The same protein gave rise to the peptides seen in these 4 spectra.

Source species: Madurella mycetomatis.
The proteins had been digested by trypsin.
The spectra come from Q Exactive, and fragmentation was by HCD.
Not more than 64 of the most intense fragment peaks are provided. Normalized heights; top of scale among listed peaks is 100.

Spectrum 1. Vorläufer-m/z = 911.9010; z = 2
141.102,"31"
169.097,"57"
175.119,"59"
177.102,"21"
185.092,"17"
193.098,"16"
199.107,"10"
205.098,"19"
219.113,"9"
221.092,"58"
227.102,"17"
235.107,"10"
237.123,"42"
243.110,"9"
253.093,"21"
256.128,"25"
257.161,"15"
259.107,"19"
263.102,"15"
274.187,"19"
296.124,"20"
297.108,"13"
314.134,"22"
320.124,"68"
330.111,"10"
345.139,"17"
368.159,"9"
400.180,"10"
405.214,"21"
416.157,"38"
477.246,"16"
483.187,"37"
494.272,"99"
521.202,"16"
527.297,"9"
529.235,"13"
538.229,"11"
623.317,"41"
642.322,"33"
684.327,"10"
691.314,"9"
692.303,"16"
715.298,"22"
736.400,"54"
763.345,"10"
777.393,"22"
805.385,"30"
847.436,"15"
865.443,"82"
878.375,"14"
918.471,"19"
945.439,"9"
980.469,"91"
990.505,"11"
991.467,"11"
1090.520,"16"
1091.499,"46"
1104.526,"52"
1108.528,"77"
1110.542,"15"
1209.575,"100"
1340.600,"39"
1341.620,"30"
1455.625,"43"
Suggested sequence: YGFDMTQDELEGYVR
Posterior probability: 99%
Ion assignments:
175.119 y1
274.187 y2
494.272 y4
623.317 y5
736.400 y6
865.443 y7
980.469 y8
1108.528 y9
1209.575 y10
1340.600 y11
221.092 b2
368.159 b3
483.187 b4
257.161 y2-17
477.246 y4-17
847.436 y7-18
1090.520 y9-18
1091.499 y9-17
193.098 a2
177.102 int GF-28
205.098 int GF
235.107 int FD-28
263.102 int FD
320.124 int GFD
345.139 int TQD

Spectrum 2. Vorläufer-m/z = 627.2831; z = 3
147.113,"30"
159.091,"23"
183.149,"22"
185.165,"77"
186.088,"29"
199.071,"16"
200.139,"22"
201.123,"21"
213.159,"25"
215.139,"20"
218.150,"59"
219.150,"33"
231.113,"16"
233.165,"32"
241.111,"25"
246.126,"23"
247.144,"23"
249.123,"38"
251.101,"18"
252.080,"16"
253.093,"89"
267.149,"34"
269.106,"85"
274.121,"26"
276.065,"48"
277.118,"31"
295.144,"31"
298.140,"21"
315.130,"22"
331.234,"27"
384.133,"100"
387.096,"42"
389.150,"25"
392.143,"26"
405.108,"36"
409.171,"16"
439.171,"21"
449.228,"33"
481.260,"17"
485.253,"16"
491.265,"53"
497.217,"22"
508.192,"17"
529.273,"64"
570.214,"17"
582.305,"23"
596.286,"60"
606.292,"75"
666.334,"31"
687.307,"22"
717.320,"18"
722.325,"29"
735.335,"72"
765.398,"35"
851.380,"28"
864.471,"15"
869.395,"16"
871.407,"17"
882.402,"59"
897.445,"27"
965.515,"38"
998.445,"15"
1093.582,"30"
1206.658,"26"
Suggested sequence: VIMHDWSEFEDC[Carbamidomethyl]LAK
Posterior probability: 99%
Ion assignments:
147.113 y1
218.150 y2
331.234 y3
491.265 y4
606.292 y5
735.335 y6
882.402 y7
213.159 b2
481.260 b4
596.286 b5
869.395 b7
998.445 b8
200.139 y2-18
201.123 y2-17
717.320 y6-18
497.217 y8-18^2
851.380 b7-18
185.165 a2
384.133 int MHD
387.096 int EDC[Carbamidomethyl]-18
389.150 int DC[Carbamidomethyl]L
392.143 int FED
405.108 int EDC[Carbamidomethyl]
439.171 int HDW
570.214 int MHDW
159.091 imm(W)

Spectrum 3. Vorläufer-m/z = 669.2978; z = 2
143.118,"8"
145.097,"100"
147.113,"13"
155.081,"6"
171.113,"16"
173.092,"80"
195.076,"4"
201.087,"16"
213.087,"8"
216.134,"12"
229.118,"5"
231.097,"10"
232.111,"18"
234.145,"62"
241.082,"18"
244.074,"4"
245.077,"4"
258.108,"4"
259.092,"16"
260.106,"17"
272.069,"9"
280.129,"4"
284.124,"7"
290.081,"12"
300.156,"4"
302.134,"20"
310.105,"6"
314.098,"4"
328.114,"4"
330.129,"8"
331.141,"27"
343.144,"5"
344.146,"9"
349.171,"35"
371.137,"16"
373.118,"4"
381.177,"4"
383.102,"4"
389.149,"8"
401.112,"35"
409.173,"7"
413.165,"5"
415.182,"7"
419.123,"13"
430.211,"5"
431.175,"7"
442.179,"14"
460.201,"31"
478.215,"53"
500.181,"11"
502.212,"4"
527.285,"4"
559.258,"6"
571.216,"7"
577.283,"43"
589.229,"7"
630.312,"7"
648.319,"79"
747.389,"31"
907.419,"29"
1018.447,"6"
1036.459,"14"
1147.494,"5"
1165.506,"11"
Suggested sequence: TAEEC[Carbamidomethyl]VAVEDSK
Posterior probability: 99%
Ion assignments:
147.113 y1
234.145 y2
349.171 y3
478.215 y4
577.283 y5
648.319 y6
747.389 y7
907.419 y8
1036.459 y9
1165.506 y10
173.092 b2
302.134 b3
431.175 b4
216.134 y2-18
460.201 y4-18
630.312 y6-18
1018.447 y9-18
1147.494 y10-18
155.081 b2-18
284.124 b3-18
413.165 b4-18
145.097 a2
143.118 int VA-28
171.113 int VA
201.087 int AE
229.118 int VE
231.097 int EE-28
232.111 int C[Carbamidomethyl]V-28
241.082 int EE-18
245.077 int ED
259.092 int EE
260.106 int C[Carbamidomethyl]V
272.069 int EC[Carbamidomethyl]-18
290.081 int EC[Carbamidomethyl]
300.156 int AVE
330.129 int AEE
331.141 int C[Carbamidomethyl]VA
344.146 int VED
371.137 int EC[Carbamidomethyl]V-18
389.149 int EC[Carbamidomethyl]V
401.112 int EEC[Carbamidomethyl]-18
415.182 int AVED
419.123 int EEC[Carbamidomethyl]
430.211 int C[Carbamidomethyl]VAV

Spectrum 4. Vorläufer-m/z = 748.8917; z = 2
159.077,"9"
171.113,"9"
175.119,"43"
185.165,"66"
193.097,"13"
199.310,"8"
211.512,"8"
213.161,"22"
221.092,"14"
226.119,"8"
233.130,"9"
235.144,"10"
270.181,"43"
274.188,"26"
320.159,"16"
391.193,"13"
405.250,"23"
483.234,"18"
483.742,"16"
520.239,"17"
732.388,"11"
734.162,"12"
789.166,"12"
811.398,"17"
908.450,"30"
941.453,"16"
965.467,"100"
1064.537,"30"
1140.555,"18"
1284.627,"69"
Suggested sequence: VIGYVGPYKESER
Posterior probability: 99%
Ion assignments:
175.119 y1
391.193 y3
520.239 y4
811.398 y6
908.450 y7
965.467 y8
483.234 y8^2
1064.537 y9
1284.627 y11
213.161 b2
270.181 b3
185.165 a2
171.113 int IG
193.097 int GY-28
221.092 int GY
320.159 int GYV

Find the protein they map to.
6-phosphogluconate phosphatase (MMYC01_203546, A0A175WB32).

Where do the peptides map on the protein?
YGFDMTQDELEGYVR (70-84), TAEECVAVEDSK (176-187), VIGYVGPYKESER (200-212), VIMHDWSEFEDCLAK (226-240).

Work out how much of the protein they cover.
22% of the protein: 55 of 246 residues.